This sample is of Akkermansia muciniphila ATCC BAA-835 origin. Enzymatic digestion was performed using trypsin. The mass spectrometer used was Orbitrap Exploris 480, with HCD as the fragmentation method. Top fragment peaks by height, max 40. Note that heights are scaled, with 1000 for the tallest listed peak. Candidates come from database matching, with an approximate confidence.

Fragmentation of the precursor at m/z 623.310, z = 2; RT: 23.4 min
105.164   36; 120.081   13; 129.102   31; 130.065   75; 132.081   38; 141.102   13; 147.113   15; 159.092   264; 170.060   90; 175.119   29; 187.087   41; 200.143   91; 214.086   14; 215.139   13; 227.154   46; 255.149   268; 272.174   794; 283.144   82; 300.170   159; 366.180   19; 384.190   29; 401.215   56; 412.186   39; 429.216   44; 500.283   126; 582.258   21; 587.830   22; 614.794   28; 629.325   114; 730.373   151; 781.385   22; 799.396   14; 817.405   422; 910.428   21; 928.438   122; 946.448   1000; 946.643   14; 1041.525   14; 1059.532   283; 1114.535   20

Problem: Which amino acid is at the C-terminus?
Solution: R, that is, arginine.

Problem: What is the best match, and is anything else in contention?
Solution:
  WLESTEVEPR (prob. 99%)

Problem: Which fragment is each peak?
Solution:
m/z 159.092: imm(W)
m/z 175.119: y1
m/z 255.149: y2-NH3
m/z 272.174: y2
m/z 300.170: b2
m/z 384.190: y3-NH3
m/z 401.215: y3
m/z 429.216: b3
m/z 500.283: y4
m/z 614.794: precursor-NH3^2+
m/z 629.325: y5
m/z 730.373: y6
m/z 799.396: y7-H2O
m/z 817.405: y7
m/z 928.438: y8-H2O
m/z 946.448: y8
m/z 1041.525: y9-H2O
m/z 1059.532: y9

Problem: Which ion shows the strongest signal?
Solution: At m/z 946.448: y8, corresponding to the last 8 residues (ESTEVEPR), charge 1+.

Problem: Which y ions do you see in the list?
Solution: y1, y2, y3, y4, y5, y6, y7, y8 and y9.